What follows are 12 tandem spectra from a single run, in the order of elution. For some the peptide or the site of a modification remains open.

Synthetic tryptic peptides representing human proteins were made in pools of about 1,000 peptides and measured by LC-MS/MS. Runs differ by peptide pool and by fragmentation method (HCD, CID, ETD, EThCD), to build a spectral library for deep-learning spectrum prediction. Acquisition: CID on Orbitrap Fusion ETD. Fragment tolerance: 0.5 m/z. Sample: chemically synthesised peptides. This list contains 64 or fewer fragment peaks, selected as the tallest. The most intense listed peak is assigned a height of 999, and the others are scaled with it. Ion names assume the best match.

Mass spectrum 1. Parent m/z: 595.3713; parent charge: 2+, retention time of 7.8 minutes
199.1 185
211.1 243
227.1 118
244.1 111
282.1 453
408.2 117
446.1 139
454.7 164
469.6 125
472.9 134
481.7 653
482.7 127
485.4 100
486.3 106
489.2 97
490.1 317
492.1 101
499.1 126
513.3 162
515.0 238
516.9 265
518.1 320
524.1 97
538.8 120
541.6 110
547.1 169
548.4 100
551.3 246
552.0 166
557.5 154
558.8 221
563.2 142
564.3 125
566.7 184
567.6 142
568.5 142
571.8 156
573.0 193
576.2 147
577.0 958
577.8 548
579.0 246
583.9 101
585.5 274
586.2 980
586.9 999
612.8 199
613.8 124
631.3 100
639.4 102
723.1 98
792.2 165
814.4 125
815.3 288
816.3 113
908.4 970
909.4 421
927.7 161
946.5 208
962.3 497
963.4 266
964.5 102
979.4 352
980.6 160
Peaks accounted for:
ion	m/z
y2	244.1
y5	551.3
y8	908.4
y9	979.4
y9 2+	490.1
b2	211.1
b3	282.1
b6	639.4
b9	946.5
y2-NH3	227.1
precursor-H2O 2+	586.2
y8 M+1	909.4
y9 M+1	980.6
Top candidate: PLAPIFPPLPK
Certainty: very strong, 99%
Next best: none found
Calculated mass: 1188.7271 Da
Precursor mass error: +0.8 ppm
Residues the ladder does not order: P1-L2, P4-F6, P7-L9, P10-K11

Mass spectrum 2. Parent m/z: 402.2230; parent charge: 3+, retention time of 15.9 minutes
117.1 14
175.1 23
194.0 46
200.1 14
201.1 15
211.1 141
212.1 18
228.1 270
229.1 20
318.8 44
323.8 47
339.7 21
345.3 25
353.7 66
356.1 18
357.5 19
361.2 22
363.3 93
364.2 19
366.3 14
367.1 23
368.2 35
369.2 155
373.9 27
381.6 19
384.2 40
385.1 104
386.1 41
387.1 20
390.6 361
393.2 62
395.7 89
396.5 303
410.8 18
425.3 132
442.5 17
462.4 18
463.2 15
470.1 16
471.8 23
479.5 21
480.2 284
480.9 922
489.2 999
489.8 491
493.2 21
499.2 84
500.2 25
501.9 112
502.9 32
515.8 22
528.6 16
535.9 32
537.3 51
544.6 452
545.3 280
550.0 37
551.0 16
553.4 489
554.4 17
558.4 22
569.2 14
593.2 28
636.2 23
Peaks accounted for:
ion	m/z
y1	175.1
y3	385.1
y4	499.2
y5	636.2
y5 2+	318.8
y7 2+	425.3
y8 2+	489.2
y9 2+	553.4
y9 3+	369.2
b2	228.1
b6 2+	353.7
b9 2+	515.8
b2-NH3	211.1
precursor-H2O 3+	396.5
y4 M+1	500.2
Top candidate: VQQNVHNPIR
Certainty: very strong, 99%
Next best: none found
Calculated mass: 1203.6473 Da
Precursor mass error: -0.1 ppm
Residues the ladder does not order: N4-V5, P8-I9

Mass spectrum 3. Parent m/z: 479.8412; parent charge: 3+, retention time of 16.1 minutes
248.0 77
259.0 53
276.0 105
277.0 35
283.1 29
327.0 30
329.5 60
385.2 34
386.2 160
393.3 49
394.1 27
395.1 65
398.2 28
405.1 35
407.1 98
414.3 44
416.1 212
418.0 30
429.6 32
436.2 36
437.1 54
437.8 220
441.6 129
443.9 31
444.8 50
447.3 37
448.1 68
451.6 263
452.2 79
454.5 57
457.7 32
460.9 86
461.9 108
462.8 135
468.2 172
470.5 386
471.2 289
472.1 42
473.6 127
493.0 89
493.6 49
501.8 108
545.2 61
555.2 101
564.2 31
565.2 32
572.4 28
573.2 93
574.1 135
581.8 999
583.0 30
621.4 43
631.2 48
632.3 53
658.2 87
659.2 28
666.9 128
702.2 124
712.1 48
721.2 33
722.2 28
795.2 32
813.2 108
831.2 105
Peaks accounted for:
ion	m/z
y4	658.2
y6 2+	437.8
y7 2+	501.8
y8 2+	581.8
y9 3+	441.6
b2	276.0
b3	436.2
b4	564.2
a2	248.0
y4 M+1	659.2
Top candidate: DC[Carbamidomethyl]C[Carbamidomethyl]QSEWHC[Carbamidomethyl]R
Certainty: very strong, 99%
Next best: none found
Calculated mass: 1436.5020 Da
Precursor mass error: -0.2 ppm
Residues the ladder does not order: S5-E6, W7-R10

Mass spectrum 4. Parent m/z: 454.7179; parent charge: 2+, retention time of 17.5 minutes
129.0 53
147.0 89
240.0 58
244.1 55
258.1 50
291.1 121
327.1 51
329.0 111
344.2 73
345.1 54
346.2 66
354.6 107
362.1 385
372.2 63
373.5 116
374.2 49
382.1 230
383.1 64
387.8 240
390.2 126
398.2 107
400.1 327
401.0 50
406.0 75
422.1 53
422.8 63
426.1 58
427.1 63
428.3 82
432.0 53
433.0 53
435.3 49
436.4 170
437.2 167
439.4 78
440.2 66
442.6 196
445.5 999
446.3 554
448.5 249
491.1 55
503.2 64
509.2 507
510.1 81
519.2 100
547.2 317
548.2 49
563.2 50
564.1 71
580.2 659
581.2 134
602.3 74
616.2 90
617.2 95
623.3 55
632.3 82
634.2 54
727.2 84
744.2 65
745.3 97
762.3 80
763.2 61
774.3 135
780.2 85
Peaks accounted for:
ion	m/z
y1	147.0
y3	362.1
y4	509.2
y5	580.2
y5 2+	291.1
y6 2+	354.6
b3	329.0
b4	400.1
b5	547.2
b6	634.2
b7	762.3
y1-H2O	129.0
y2-NH3	258.1
y3-H2O	344.2
y4-H2O	491.1
y5-NH3	563.2
b4-H2O	382.1
b6-H2O	616.2
b6-NH3	617.2
b7-H2O	744.2
b7-NH3	745.3
a5	519.2
precursor-H2O 2+	445.5
b4 M+1	401.0
y4 M+1	510.1
b5 M+1	548.2
y5 M+1	581.2
Top candidate: C[Pyro-carbamidomethyl]GKAFSQK
Certainty: moderate, 75%
Next best: none found

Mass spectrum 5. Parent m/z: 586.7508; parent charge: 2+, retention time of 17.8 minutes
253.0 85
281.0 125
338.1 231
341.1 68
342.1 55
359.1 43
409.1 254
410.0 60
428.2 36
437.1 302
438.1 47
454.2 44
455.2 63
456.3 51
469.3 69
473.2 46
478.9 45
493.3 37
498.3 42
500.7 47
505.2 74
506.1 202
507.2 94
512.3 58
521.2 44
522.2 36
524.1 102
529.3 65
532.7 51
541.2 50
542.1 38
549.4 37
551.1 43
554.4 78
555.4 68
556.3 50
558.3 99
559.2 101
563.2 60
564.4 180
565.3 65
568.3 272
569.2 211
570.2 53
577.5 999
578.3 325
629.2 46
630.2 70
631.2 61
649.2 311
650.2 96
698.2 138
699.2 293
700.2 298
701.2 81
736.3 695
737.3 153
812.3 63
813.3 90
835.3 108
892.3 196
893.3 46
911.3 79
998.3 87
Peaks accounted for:
ion	m/z
y4	505.2
y6	649.2
y7	736.3
y8	835.3
y9	892.3
b2	281.0
b3	338.1
b4	437.1
b5	524.1
b10	998.3
b5-H2O	506.1
b6-H2O	563.2
a2	253.0
a4	409.1
precursor-H2O 2+	577.5
b4 M+1	438.1
y7 M+1	737.3
y9 M+1	893.3
Top candidate: C[Pyro-carbamidomethyl]HGVSGSC[Carbamidomethyl]AVR
Certainty: moderate, 75%
Next best: none found

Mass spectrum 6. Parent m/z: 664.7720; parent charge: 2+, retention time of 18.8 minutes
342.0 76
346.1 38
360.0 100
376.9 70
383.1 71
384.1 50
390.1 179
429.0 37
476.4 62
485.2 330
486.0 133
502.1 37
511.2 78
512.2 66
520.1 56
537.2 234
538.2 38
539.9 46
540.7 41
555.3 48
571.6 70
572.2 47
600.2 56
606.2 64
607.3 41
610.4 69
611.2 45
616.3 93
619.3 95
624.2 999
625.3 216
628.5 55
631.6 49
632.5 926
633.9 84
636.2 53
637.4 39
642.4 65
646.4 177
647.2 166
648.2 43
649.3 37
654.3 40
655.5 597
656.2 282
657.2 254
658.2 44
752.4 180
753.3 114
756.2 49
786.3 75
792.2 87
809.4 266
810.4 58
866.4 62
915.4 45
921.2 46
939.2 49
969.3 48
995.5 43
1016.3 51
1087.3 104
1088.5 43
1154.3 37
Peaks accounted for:
ion	m/z
y3	390.1
y4	537.2
y5	624.2
y6	752.4
y7	809.4
y8	969.3
y8 2+	485.2
b3	360.0
b4	520.1
b7	792.2
b8	939.2
b10	1154.3
y5-H2O	606.2
b3-H2O	342.0
b4-H2O	502.1
b8-H2O	921.2
precursor-H2O 2+	655.5
y4 M+1	538.2
y5 M+1	625.3
y6 M+1	753.3
y7 M+1	810.4
Top candidate: C[Pyro-carbamidomethyl]SEC[Carbamidomethyl]GKSFSQR
Certainty: moderate, 70%
Next best: none found

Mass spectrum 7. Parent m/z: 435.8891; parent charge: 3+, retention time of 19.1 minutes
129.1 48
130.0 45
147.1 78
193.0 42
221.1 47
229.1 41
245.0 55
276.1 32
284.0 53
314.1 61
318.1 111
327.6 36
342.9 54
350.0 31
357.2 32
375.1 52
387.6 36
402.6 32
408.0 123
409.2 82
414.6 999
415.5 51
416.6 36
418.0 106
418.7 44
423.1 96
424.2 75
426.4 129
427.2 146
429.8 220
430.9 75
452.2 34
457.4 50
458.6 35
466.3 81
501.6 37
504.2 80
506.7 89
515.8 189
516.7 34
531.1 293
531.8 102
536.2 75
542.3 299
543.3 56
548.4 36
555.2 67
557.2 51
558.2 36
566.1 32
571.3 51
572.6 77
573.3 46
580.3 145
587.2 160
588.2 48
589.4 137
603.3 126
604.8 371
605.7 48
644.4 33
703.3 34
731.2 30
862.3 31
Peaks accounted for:
ion	m/z
y1	147.1
y2	276.1
y3	375.1
y4	504.2
y5	603.3
y6	731.2
y7	862.3
y9 2+	531.1
y10 2+	604.8
b2	245.0
b6	703.3
b8 2+	466.3
b9 2+	515.8
b10 2+	580.3
y1-H2O	129.1
b4-NH3	427.2
b9-H2O 2+	506.7
precursor-H2O 3+	429.8
Top candidate: PM[Oxidation]AKMQVEVEK
Certainty: strong, 90%
Next best: PMAKM[Oxidation]QVEVEK [very weak, 5%]
The peaks do not settle the modification site.
Calculated mass: 1304.6468 Da
Precursor mass error: -1.1 ppm
Residues the ladder does not order: A3-K4

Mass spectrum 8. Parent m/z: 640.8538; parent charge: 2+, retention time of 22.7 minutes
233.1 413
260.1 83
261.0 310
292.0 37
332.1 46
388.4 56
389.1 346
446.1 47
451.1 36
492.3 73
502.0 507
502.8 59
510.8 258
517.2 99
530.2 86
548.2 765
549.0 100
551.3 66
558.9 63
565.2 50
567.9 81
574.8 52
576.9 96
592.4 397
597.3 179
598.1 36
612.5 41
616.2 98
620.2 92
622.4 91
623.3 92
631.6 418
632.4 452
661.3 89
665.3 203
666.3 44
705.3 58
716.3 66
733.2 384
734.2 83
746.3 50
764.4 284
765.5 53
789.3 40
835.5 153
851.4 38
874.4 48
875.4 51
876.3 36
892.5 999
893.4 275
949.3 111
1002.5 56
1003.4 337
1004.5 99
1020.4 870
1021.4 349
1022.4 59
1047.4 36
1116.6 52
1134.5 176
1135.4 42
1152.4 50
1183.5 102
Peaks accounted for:
ion	m/z
y2	260.1
y4	551.3
y5	665.3
y6	764.4
y7	835.5
y8	892.5
y9	1020.4
y9 2+	510.8
y10	1183.5
y10 2+	592.4
b2	261.0
b3	389.1
b4	446.1
b5	517.2
b6	616.2
b10	1134.5
b10 2+	567.9
y9-H2O	1002.5
b10-H2O	1116.6
a2	233.1
b9-H2O or y9-NH3	1003.4
precursor-H2O 2+	631.6
y5 M+1	666.3
y6 M+1	765.5
y8 M+1	893.4
b10 M+1	1135.4
Top candidate: PYQGAVNYKLK
Certainty: very strong, 99%
Next best: none found
Calculated mass: 1279.6925 Da
Precursor mass error: +0.4 ppm
Residues the ladder does not order: Y8-K9

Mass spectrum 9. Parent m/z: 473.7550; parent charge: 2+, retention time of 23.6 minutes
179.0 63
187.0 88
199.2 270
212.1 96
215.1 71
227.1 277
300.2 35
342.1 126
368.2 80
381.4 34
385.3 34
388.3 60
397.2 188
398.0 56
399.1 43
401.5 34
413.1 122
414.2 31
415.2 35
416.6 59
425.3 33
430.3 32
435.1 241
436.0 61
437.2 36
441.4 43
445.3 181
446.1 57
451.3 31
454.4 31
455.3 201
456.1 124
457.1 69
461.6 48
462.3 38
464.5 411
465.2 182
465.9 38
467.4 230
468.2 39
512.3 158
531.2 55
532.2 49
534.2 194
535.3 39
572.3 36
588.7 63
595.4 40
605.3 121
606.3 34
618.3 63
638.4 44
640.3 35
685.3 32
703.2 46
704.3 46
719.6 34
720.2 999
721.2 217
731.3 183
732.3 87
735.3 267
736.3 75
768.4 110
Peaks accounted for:
ion	m/z
y1	179.0
y3	435.1
y4	534.2
y5	605.3
y6	720.2
b2	227.1
b3	342.1
b4	413.1
b5	512.3
b6	640.3
b7	768.4
y6-NH3	703.2
a2	199.2
precursor-H2O 2+	464.5
b4 M+1	414.2
y3 M+1	436.0
y4 M+1	535.3
y5 M+1	606.3
y6 M+1	721.2
Top candidate: LLDAVKQC[Carbamidomethyl]
Certainty: very strong, 99%
Next best: none found
Calculated mass: 945.4954 Da
Precursor mass error: +0.1 ppm
Residues the ladder does not order: none

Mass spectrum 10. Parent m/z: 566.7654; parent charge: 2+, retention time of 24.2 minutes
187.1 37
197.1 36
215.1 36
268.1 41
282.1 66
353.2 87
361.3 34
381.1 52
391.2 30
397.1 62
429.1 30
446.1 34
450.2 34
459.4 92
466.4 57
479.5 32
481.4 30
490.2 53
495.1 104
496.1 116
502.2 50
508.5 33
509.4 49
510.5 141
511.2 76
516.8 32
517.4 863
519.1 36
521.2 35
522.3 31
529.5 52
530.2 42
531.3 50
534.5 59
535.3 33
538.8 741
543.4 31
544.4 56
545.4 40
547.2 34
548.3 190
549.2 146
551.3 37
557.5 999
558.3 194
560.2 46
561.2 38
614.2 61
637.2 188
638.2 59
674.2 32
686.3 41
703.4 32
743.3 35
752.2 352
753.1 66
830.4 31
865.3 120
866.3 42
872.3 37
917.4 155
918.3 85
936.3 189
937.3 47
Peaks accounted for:
ion	m/z
y3	495.1
y5	637.2
y6	752.2
y7	865.3
y8	936.3
y9 2+	517.4
b2	197.1
b3	268.1
b4	381.1
b5	496.1
y4-H2O	548.3
a4	353.2
precursor-H2O 2+	557.5
y6 M+1	753.1
y7 M+1	866.3
y8 M+1	937.3
Top candidate: VPALDAAC[Carbamidomethyl]C[Carbamidomethyl]R
Certainty: very strong, 99%
Next best: none found
Calculated mass: 1131.5165 Da
Precursor mass error: -0.2 ppm
Residues the ladder does not order: C8-R10

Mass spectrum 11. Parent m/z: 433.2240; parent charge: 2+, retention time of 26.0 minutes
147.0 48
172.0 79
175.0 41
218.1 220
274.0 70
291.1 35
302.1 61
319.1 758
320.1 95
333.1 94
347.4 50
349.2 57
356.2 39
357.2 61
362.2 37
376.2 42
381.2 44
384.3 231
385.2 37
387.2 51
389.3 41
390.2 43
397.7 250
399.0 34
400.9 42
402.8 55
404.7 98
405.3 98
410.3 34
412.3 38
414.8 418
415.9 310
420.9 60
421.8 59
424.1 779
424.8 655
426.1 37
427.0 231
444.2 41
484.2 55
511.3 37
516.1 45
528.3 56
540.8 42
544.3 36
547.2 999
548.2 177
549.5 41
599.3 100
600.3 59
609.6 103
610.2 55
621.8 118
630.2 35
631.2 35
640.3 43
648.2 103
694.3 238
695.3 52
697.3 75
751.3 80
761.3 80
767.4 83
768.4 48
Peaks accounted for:
ion	m/z
y1	147.0
y2	218.1
y3	333.1
y5	547.2
y6	694.3
y7	751.3
b2	172.0
b3	319.1
b6	648.2
b3-NH3	302.1
b5-NH3	516.1
b6-H2O	630.2
b6-NH3	631.2
a3	291.1
precursor-H2O 2+	424.1
y5 M+1	548.2
y6 M+1	695.3
Top candidate: NGFLTDAK
Certainty: very strong, 98%
Next best: none found
Calculated mass: 864.4341 Da
Precursor mass error: -0.8 ppm
Residues the ladder does not order: L4-T5

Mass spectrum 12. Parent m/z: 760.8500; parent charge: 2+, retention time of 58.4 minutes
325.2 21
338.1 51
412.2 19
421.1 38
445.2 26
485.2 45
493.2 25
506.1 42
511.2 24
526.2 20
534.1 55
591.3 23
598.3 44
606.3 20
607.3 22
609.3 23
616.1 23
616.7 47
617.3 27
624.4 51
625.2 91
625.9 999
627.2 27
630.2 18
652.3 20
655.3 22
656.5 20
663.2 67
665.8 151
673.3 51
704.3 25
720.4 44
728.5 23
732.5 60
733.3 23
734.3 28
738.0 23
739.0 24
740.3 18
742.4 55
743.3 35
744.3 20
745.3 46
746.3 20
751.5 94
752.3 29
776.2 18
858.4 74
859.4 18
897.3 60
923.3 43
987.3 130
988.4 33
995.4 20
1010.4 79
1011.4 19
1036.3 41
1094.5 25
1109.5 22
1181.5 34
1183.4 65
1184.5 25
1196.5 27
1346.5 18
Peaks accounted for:
ion	m/z
y2	338.1
y3	485.2
y4	598.3
y5	745.3
y6	858.4
y7	987.3
b3	421.1
b4	534.1
b5	663.2
b6	776.2
b7	923.3
b8	1036.3
b9	1183.4
b10	1346.5
y9-H2O	1196.5
a4	506.1
precursor-H2O 2+	751.5
y5 M+1	746.3
y6 M+1	859.4
y7 M+1	988.4
b9 M+1	1184.5
Top candidate: C[Pyro-carbamidomethyl]YNIELM[Oxidation]LFYR
Certainty: moderate, 70%
Next best: none found